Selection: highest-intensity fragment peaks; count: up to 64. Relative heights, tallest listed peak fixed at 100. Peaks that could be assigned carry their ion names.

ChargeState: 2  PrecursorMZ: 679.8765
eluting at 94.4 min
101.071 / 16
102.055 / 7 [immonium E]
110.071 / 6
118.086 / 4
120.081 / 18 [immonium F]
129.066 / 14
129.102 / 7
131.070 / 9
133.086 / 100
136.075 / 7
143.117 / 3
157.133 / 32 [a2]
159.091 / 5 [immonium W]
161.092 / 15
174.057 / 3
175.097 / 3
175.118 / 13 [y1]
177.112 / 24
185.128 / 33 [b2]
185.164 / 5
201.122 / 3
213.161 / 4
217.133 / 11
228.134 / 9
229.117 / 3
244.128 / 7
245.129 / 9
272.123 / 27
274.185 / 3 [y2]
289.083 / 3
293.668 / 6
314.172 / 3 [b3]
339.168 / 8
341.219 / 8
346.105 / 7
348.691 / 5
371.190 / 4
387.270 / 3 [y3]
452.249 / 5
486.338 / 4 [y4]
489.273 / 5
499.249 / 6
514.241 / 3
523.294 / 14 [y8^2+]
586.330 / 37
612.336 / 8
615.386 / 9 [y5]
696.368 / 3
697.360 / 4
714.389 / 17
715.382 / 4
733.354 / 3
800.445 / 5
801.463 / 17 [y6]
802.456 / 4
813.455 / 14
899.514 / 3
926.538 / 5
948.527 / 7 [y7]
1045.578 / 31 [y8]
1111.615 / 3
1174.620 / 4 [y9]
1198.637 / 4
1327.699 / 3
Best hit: ALEPFWEVLVR
P(correct): 0.99
Modified residues: none | Elemental formula: C66H99N15O16 | Calculated monoisotopic mass: 1357.7394 Da | Share of listed intensity explained: 30% | Bond coverage: 9 of 10 | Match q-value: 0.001 | From protein: Protein deacetylase HDAC6 (HDAC6, Q9UBN7) | Species: Homo sapiens | Peptide ends: one end was not made by the enzyme

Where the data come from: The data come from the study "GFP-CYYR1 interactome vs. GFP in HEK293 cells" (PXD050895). This sample is of Homo sapiens origin. Conditions of this sample: strain: HEK293; material: cell lysate; extract: GFP-Trap affinity pull-down. Proteins were subjected to digestion with trypsin. Fragment spectra were generated by HCD and measured on Q Exactive HF-X.